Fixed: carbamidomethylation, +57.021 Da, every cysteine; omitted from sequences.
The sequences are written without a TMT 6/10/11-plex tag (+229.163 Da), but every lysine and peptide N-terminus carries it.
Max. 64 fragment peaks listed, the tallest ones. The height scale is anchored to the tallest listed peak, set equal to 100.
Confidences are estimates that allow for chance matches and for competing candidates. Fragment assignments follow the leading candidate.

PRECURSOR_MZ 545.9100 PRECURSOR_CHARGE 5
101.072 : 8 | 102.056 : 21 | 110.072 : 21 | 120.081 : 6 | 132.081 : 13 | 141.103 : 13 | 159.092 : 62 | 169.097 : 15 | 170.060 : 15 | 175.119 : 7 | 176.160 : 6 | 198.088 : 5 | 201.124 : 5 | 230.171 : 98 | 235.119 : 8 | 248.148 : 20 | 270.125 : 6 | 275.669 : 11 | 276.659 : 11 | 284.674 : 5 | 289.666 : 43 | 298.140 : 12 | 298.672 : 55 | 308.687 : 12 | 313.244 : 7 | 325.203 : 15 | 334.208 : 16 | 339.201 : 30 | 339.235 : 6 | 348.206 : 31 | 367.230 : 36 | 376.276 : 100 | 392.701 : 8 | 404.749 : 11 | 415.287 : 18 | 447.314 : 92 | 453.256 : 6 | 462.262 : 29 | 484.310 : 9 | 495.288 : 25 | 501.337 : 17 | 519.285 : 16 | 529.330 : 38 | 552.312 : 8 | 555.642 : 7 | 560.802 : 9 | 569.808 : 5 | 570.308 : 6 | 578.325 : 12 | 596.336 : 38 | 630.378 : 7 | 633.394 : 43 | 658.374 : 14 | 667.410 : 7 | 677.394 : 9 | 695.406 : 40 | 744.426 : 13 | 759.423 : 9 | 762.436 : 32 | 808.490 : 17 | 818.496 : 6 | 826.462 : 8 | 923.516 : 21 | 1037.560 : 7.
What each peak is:
ion	m/z
immonium Q	101.07
immonium E	102.06
immonium H	110.07
int PA-CO	141.10
immonium W	159.09
int PA	169.10
int TV	201.12
whole tag	230.17
b2++	248.15
b3-H2O++	289.67
int PAE	298.14
b3++	298.67
y3-NH3++	308.69
b4-H2O++	339.20
a1	339.24
b4++	348.21
b1	367.23
y1	376.28
b5++	404.75
int GK	415.29
y2	447.31
b6-H2O++	453.26
b6++	462.26
b2	495.29
b7++	519.29
int GKN	529.33
b8-H2O++	560.80
b8++	569.81
b8++ 13C	570.31
b3-H2O	578.33
b3	596.34
y3	633.39
int EGKN	658.37
a4	667.41
b4-H2O	677.39
b4	695.41
y4-H2O	744.43
y4	762.44
b5	808.49
b6	923.52
b7	1037.56
Call: HQTVLDNTEGKNPAEWAK
Est. probability: 0.90
Modifications: only the fixed ones | Elemental formula: C112[13C]12H196N29[15N]3O36 | Calculated mass: 2724.4804 Da | Precursor mass error: +12.2 ppm | Intensity explained: 84% | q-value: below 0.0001 | Neutral mass: 2724.514 Da

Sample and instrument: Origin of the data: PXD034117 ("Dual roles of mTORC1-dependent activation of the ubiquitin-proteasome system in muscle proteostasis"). The material is from Mus musculus. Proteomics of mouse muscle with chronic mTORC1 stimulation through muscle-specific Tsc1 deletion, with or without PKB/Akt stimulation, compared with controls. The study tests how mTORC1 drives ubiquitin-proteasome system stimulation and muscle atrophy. The peptides come from proteins digested with trypsin. The measurements were made on Q Exactive HF.